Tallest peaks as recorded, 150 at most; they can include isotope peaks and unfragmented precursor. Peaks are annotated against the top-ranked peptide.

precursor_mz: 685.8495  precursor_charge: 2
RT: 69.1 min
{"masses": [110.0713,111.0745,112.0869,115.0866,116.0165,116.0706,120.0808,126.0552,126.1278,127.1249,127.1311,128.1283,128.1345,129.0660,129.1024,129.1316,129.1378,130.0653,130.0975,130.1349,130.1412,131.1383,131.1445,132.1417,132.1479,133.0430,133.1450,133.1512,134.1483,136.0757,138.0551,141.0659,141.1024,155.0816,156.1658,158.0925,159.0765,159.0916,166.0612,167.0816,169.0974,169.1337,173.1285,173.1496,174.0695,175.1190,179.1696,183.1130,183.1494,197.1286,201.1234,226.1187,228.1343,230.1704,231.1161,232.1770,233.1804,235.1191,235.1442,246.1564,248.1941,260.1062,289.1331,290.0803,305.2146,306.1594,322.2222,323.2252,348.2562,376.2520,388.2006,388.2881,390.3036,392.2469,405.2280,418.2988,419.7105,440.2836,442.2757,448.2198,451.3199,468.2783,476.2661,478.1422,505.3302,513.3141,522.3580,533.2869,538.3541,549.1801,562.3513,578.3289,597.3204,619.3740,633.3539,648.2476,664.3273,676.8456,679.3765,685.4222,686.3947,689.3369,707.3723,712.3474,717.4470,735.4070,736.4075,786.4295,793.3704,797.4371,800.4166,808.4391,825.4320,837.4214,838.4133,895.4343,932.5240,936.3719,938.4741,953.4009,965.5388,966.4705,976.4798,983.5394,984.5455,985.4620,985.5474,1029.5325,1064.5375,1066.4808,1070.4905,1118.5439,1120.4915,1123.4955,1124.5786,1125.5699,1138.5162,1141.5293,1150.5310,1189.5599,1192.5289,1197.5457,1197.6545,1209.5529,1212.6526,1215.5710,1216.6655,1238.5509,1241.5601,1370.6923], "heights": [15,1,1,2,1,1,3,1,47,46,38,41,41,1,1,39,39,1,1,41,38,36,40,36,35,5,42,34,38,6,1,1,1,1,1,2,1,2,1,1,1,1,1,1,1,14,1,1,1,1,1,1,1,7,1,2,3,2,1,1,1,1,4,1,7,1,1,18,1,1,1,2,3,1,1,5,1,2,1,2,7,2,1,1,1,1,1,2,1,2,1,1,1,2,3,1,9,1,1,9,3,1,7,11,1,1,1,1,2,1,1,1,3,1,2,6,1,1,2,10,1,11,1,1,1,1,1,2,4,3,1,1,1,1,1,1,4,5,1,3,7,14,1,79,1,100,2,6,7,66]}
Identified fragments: [(175.1190, "y1 +R"), (306.1594, "y2 +M"), (405.2280, "y3 +V"), (476.2661, "y4 +A"), (533.2869, "y5 +G"), (664.3273, "y6 +M"), (793.3704, "y7 +E"), (953.4009, "y8 +C[Carbamidomethyl]"), (418.2988, "b1 +[TMTpro]-I"), (578.3289, "b2 +C[Carbamidomethyl]"), (707.3723, "b3 +E"), (838.4133, "b4 +M"), (895.4343, "b5 +G"), (966.4705, "b6 +A"), (158.0925, "y1-NH3"), (289.1331, "y2-NH3"), (388.2006, "y3-NH3"), (936.3719, "y8-NH3"), (390.3036, "a1"), (679.3765, "a3"), (938.4741, "a6"), (676.8456, "prec-H2O^2"), (1370.6923, "prec"), (112.0869, "imm R-NH3"), (133.0430, "imm C(cam)"), (305.2146, "whole tag"), (126.1278, "reporter"), (127.1249, "reporter"), (127.1311, "reporter"), (128.1283, "reporter"), (128.1345, "reporter"), (129.1316, "reporter"), (129.1378, "reporter"), (130.1349, "reporter"), (130.1412, "reporter"), (131.1383, "reporter"), (131.1445, "reporter"), (132.1417, "reporter"), (132.1479, "reporter"), (133.1450, "reporter"), (133.1512, "reporter"), (134.1483, "reporter")]
Best hit: [TMTpro]-IC[Carbamidomethyl]EMGAVMR (0.99)
PTMs: a TMTpro tag on the N-terminus and carbamidomethylation on C2; Calculated monoisotopic mass: 1369.6841 Da; Explained intensity: 67%; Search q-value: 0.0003; From protein: Suppressor of IKBKE 1 (Sike1, Q5FWT9); Organism: Rattus norvegicus

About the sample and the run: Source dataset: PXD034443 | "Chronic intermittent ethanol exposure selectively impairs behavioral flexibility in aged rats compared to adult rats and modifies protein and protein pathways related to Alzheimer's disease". Taxonomy: Rattus norvegicus. The proteins were cleaved with trypsin. Mass spectrometer used: Q Exactive HF.